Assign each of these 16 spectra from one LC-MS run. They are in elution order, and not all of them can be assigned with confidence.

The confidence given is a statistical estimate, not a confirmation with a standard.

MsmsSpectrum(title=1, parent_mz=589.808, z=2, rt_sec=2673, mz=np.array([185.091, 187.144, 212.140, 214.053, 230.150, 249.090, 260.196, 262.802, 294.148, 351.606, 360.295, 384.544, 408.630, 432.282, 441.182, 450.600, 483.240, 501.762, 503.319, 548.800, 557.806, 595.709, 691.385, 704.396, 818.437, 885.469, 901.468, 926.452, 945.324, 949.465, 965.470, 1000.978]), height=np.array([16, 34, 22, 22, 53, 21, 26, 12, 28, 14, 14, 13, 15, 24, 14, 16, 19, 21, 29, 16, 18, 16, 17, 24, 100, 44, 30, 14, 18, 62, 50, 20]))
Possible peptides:
- TKEEINAVM[+15.9949]K - toss-up
Fragment ions: 212.140: b2-H2O+, 230.150: b2+, 294.148: y2+, 557.806: p-CH4SO++, 691.385: y6+, 885.469: b8+, 949.465: y8+

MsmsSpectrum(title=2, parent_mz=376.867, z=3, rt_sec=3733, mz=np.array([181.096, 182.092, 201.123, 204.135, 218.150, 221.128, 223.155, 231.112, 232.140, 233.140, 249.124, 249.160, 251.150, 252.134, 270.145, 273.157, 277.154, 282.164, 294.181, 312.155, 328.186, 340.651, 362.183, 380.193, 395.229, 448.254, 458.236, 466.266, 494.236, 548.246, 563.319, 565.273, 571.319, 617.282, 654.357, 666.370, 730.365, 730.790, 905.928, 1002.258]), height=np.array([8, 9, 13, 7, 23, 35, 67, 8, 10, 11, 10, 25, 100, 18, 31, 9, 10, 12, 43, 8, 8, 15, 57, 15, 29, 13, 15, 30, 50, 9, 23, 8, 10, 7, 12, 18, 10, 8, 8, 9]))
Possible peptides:
- HLENAPATFK at M+1 - near certain
Formula: C51H78N14O15
Fragment ions: 221.128: int TF-CO, 223.155: a2+, 231.112: int TF-H2O, 233.140: b2-H2O+, 249.124: int TF, 251.150: b2+, 252.134: int PAT-H2O, 270.145: int PAT, 273.157: y5-H2O++, 277.154: y2-NH3+, 282.164: y5++, 294.181: y2+, 362.183: b3-H2O+, 380.193: b3+, 395.229: y3+, 448.254: y4-H2O+, 466.266: y4+, 494.236: b4+, 548.246: b5-NH3+, 563.319: y5+, 565.273: b5+

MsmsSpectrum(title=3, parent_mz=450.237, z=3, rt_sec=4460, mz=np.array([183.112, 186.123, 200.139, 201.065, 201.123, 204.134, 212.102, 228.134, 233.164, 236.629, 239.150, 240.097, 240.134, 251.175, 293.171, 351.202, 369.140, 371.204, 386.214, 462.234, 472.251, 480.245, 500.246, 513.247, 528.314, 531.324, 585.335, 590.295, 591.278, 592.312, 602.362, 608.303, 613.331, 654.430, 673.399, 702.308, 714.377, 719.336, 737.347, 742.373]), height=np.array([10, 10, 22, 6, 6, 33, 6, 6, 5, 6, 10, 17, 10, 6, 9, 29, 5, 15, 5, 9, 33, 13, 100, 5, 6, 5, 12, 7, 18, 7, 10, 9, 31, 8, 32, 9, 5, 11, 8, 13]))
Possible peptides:
- VSDAGQVVAM[+15.9949]QVK at M+1 - toss-up
Fragment ions: 528.314: y5-CH4SO+, 592.312: y5+

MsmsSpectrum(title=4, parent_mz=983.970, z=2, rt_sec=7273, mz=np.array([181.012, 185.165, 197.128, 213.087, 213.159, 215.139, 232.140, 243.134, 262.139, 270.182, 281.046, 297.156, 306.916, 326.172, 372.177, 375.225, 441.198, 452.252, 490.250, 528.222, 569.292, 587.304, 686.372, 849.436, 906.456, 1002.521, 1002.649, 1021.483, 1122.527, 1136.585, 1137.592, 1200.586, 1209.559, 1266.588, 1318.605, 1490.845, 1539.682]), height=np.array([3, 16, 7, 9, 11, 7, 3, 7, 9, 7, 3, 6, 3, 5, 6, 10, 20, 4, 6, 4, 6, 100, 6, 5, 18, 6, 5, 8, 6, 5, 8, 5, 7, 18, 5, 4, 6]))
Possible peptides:
- IVGSASWGSTN[+0.9840]GYVPDLDK - near certain
Formula: C87H131N21O31
Fragment ions: 185.165: a2+, 197.128: int VP, 213.087: int PD, 213.159: b2+, 262.139: y2+, 270.182: b3+, 326.172: int PDL, 375.225: y3+, 441.198: int PDLD, 490.250: y4+, 569.292: y5-H2O+, 587.304: y5+, 686.372: y6+, 849.436: y7+, 906.456: y8+, 1021.483: y9+, 1122.527: y10+, 1209.559: y11+, 1266.588: y12+, 1539.682: y14+

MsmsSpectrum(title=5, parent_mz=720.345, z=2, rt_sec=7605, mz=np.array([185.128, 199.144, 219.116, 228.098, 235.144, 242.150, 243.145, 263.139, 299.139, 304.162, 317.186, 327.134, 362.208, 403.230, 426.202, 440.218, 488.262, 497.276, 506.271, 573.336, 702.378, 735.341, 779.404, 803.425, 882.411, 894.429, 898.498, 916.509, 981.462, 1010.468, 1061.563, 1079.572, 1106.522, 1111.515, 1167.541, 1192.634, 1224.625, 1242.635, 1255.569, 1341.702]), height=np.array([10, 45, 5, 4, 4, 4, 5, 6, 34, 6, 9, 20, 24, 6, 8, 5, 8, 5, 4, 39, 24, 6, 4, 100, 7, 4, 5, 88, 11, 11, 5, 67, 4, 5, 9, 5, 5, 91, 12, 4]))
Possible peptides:
- AIGSTGAFNDW[+31.9898]IR - toss-up
Fragment ions: 185.128: b2+, 242.150: b3+, 488.262: y3-H2O+, 506.271: y3+, 735.341: y5+, 882.411: y6+, 1010.468: y8+, 1111.515: y9+, 1255.569: y11+

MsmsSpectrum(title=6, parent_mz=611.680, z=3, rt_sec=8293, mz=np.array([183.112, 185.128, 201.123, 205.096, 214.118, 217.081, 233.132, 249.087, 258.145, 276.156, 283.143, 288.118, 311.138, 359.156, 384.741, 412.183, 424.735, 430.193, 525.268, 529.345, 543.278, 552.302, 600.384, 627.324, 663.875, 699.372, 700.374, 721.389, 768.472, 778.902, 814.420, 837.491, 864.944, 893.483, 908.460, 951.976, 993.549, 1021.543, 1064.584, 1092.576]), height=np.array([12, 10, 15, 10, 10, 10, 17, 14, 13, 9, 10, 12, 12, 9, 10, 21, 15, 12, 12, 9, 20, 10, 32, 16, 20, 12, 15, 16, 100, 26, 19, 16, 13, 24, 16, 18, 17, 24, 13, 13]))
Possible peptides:
- ISEAAAIIAQN[-17.0265]PAALQLR - long shot
- ISEAAAIIAQ[-17.0265]NPAALQLR - long shot
Fragment ions, assuming the first: 183.112: b2-H2O+, 201.123: b2+, 214.118: int AAA, 288.118: int SEA, 359.156: int SEAA, 384.741: y7++, 424.735: y8-NH3++, 525.268: b6-H2O+, 529.345: y4+, 543.278: b6+, 600.384: y5+, 768.472: y7+, 993.549: y9+, 1064.584: y10+

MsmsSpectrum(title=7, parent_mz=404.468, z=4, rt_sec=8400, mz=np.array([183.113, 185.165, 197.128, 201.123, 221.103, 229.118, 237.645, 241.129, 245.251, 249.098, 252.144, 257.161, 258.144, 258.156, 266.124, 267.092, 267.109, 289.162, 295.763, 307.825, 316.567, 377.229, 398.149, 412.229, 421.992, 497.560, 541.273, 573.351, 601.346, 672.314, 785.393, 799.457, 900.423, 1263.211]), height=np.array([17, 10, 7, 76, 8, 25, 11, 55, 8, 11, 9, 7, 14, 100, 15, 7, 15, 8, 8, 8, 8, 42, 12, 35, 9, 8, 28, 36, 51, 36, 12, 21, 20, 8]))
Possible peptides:
- TRFPVIDLMEHQK at M+1 - near certain
Formula: C72H116N20O20S
Fragment ions: 197.128: int PV, 201.123: int ID-CO, 229.118: int ID, 241.129: b2-NH3+, 249.098: int EH-H2O, 257.161: y2-H2O+, 258.144: y2-NH3+, 258.156: b2+, 266.124: int HQ, 267.109: int EH, 377.229: a3+, 398.149: int MEH, 412.229: y3+, 541.273: y4+, 573.351: a5+, 601.346: b5+, 672.314: y5+, 785.393: y6+, 900.423: y7+

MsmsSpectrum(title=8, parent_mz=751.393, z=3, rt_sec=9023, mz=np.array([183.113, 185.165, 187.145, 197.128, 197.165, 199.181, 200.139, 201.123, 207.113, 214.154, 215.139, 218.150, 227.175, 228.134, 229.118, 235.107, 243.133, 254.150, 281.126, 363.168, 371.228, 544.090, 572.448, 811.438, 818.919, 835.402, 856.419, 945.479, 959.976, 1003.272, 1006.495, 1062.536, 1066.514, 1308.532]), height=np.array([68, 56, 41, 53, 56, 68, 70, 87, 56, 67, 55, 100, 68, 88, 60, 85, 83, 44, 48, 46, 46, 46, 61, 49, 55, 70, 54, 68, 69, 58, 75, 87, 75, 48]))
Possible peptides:
- KLEIVGSSATSIEEAVNNAVAK with a sodium ion in place of a proton (+21.982 Da); the site is not settled - toss-up
Fragment ions: 200.139: y2-H2O+, 201.123: y2-NH3+, 218.150: y2+, 371.228: b3+, 818.919: b16++, 835.402: y17++, 959.976: b19-NH3++, 1062.536: y21++, 1066.514: y10+

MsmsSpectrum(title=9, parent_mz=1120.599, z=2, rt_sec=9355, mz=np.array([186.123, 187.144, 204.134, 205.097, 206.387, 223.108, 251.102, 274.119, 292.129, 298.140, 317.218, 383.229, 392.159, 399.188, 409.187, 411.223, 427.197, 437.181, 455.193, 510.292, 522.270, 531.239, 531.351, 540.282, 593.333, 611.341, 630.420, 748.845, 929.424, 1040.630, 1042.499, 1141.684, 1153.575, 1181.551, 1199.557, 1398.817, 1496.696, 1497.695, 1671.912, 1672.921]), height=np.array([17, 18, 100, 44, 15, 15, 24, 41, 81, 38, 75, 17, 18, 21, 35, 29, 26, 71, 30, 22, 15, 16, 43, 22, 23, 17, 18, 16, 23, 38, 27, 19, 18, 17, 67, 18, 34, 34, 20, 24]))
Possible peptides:
- GFSYIASDEKTPAEIVTILGK at M+1 - near certain
Formula: C102H163N23O33
Fragment ions: 186.123: y2-H2O+, 204.134: y2+, 205.097: b2+, 223.108: int SY-CO, 251.102: int SY, 274.119: b3-H2O+, 292.129: b3+, 298.140: int PAE, 317.218: y3+, 399.188: int TPAE, 411.223: int PAEI, 427.197: a4+, 437.181: b4-H2O+, 455.193: b4+, 510.292: int PAEIV, 531.351: y5+, 611.341: int PAEIVT, 630.420: y6+, 748.845: b14++, 1040.630: y10+, 1141.684: y11+, 1181.551: b11-H2O+, 1199.557: b11+, 1398.817: y13+, 1496.696: b14+, 1497.695: b14+ isotope, 1671.912: y16+, 1672.921: y16+ isotope

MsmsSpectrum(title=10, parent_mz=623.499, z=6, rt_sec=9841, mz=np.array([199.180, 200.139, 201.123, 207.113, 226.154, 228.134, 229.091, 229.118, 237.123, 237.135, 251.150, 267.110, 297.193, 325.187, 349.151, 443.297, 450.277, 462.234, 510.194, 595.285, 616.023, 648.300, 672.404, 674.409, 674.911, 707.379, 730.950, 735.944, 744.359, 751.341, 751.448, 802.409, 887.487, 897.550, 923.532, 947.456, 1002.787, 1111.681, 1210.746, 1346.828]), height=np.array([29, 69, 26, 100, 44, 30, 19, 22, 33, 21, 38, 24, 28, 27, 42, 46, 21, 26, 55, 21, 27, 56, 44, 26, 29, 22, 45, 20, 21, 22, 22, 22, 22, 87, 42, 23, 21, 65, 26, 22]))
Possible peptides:
- SFNIGEIIDQEHIGATYDNGVLHVTLPKTQPAKK at M+2 - very likely
Formula: C167H265N45O52
Fragment ions: 200.139: int AK, 201.123: int VT, 207.113: a2+, 226.154: int PK, 228.134: int NI, 229.118: int ID, 237.135: int HV, 251.150: int HI, 267.110: int EH, 297.193: int PAK, 349.151: b3+, 443.297: y4+, 462.234: b4+, 510.194: int DQEH, 616.023: y17+++, 648.300: b6+, 672.404: y6+, 674.409: y12++, 674.911: y12++ isotope, 730.950: y13++, 744.359: b7-NH3+, 897.550: y8+, 923.532: y17++, 1111.681: y10+, 1210.746: y11+

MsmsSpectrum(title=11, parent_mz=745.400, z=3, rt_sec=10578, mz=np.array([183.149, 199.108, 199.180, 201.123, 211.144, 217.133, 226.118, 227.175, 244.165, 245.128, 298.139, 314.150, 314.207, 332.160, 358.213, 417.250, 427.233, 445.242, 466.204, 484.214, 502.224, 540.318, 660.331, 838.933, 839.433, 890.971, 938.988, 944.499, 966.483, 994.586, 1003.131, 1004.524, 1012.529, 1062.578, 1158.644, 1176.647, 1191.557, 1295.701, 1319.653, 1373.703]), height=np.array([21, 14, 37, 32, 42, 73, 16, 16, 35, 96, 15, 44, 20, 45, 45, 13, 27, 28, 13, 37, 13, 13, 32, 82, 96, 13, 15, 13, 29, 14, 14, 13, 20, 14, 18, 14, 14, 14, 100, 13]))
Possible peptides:
- LPFSLPFLPQQPQATASLEK with a sodium ion in place of a proton (+21.982 Da); the site is not settled - toss-up
Fragment ions: 183.149: a2+, 211.144: b2+, 298.139: y2+, 314.150: int PFS-H2O, 332.160: int PFS, 358.213: b3+, 417.250: a4+, 427.233: b4-H2O+, 445.242: b4+, 540.318: b5-H2O+, 660.331: y12++, 838.933: y15++, 839.433: y15++ isotope, 938.988: y17++, 966.483: y9+, 994.586: b9-H2O+, 1012.529: y18++, 1319.653: y12+

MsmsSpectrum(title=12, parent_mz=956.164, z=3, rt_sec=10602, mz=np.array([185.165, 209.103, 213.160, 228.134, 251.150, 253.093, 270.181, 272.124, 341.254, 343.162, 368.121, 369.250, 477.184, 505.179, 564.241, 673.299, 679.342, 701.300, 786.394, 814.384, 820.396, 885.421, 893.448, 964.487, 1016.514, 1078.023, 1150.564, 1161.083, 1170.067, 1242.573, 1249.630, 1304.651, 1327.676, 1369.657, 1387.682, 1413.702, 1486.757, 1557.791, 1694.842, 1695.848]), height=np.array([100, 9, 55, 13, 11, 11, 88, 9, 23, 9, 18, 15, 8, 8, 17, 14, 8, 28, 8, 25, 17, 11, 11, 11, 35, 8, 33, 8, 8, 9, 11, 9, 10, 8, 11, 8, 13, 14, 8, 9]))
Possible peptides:
- VIGVLNM[+15.9949]TDVLHAVEELPVHDDHIAL at M+1 - toss-up
- VIGVLN[+0.9840]M[+15.9949]TDVLHAVEELPVHDDHIAL - toss-up
Fragment ions, assuming the first: 185.165: a2+, 209.103: int HA, 213.160: b2+, 228.134: int LN, 251.150: int LH, 253.093: int HD, 270.181: b3+, 341.254: a4+, 368.121: int HDD, 369.250: b4+, 505.179: int HDDH, 564.241: int PVHDD, 701.300: int PVHDDH, 820.396: y7+, 1016.514: y9+, 1387.682: y12+, 1486.757: y13+, 1557.791: y14+, 1694.842: y15+, 1695.848: y15+ isotope

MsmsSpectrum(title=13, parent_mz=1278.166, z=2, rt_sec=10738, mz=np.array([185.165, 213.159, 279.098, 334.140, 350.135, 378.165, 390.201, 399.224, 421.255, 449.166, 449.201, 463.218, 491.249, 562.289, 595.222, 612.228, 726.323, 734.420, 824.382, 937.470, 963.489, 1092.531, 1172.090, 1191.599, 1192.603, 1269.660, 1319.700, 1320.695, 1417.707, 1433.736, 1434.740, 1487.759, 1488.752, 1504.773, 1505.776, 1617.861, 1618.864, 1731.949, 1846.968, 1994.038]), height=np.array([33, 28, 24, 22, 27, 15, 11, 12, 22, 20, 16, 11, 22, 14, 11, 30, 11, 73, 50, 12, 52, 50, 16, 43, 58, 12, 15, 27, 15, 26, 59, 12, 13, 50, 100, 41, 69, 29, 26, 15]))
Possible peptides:
- IVYDAFDIIANKVEGGDALEVFR at M+1 - very likely
Formula: C117H180N28O36
Fragment ions: 185.165: a2+, 213.159: b2+, 279.098: int YD, 334.140: int DAF, 350.135: int YDA, 378.165: int VYD, 421.255: y3+, 449.166: int DAFD, 449.201: int VYDA, 491.249: b4+, 562.289: b5+, 734.420: y6+, 824.382: b7+, 937.470: b8+, 963.489: y9+, 1092.531: y10+, 1191.599: y11+, 1192.603: y11+ isotope, 1319.700: y12+, 1320.695: y12+ isotope, 1433.736: y13+, 1434.740: y13+ isotope, 1487.759: y14-NH3+, 1488.752: y14-NH3+ isotope, 1504.773: y14+, 1505.776: y14+ isotope, 1617.861: y15+, 1618.864: y15+ isotope

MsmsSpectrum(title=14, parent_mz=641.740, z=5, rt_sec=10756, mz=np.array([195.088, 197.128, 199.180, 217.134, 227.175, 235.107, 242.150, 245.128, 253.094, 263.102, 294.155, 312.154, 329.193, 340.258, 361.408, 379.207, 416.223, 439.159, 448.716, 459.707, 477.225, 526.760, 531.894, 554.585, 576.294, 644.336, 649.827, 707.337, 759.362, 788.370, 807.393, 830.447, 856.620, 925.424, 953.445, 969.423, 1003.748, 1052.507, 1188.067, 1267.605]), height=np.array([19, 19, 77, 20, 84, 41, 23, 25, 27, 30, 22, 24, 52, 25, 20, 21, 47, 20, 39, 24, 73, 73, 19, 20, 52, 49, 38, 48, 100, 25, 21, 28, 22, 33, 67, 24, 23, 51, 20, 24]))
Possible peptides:
- LLLWLHKNNPDVFSLDFVVGHDEVSPGR at M+1 - very likely
Formula: C148H223N39O41
Fragment ions: 195.088: int GH, 199.180: a2+, 227.175: b2+, 235.107: int FS, 253.094: int HD, 263.102: int DF, 294.155: int VGH, 312.154: int PDV, 329.193: y3+, 340.258: b3+, 416.223: y4+, 439.159: int GHDE, 448.716: y8++, 477.225: y9++, 526.760: y10++, 576.294: y11++, 644.336: y6+, 649.827: y12++, 707.337: y13++, 759.362: y7+, 807.393: y15++, 830.447: b14-H2O++, 953.445: y9+, 1052.507: y10+

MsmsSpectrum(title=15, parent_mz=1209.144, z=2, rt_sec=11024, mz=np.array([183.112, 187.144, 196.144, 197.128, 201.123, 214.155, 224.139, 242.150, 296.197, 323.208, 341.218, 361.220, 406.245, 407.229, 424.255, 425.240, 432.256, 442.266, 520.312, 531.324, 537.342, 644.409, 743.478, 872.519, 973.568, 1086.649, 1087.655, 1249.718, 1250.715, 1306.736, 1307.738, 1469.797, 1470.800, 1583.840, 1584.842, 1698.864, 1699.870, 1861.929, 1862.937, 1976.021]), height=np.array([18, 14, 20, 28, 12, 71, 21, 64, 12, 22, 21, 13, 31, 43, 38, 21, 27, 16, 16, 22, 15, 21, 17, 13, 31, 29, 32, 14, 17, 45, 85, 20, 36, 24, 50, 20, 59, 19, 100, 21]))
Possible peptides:
- QIVTIYDNYGYLTEVIVASVR at M+1 - near certain
Formula: C111H174N26O34
Fragment ions: 183.112: int VT-H2O, 201.123: int VT, 214.155: a2+, 224.139: b2-H2O+, 242.150: b2+, 323.208: b3-H2O+, 341.218: b3+, 361.220: y3+, 424.255: b4-H2O+, 425.240: b4-NH3+, 432.256: y4+, 442.266: b4+, 531.324: y5+, 537.342: b5-H2O+, 644.409: y6+, 743.478: y7+, 872.519: y8+, 973.568: y9+, 1086.649: y10+, 1087.655: y10+ isotope, 1249.718: y11+, 1250.715: y11+ isotope, 1306.736: y12+, 1307.738: y12+ isotope, 1469.797: y13+, 1470.800: y13+ isotope, 1583.840: y14+, 1584.842: y14+ isotope, 1698.864: y15+, 1699.870: y15+ isotope, 1861.929: y16+, 1862.937: y16+ isotope

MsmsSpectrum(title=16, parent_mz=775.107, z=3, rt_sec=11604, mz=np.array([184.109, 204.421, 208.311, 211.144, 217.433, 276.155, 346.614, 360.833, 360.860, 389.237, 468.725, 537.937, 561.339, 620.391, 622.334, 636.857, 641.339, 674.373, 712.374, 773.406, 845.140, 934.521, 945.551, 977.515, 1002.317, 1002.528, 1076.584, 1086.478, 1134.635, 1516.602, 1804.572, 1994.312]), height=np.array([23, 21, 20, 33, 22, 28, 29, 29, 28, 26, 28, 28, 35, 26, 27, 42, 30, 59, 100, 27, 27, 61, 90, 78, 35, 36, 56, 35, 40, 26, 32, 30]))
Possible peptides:
- RLGANEAPPAVITVFLGDLLEK - very likely
Formula: C106H175N27O31
Fragment ions: 276.155: y2+, 389.237: y3+, 636.857: b13-H2O++, 641.339: b6+, 674.373: y6+, 712.374: b7+, 934.521: y8+, 977.515: b10+, 1076.584: b11+, 1134.635: y10+

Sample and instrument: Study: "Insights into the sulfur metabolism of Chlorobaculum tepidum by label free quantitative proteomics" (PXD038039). Sample species: Chlorobaculum tepidum TLS. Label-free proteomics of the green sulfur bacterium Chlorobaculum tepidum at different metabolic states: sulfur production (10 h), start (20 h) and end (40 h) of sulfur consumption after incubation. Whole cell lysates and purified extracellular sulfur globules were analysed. Sample details: material: whole cell lysate; time: 40 hours post incubation. The protease used was trypsin. Which fragmentation method? HCD.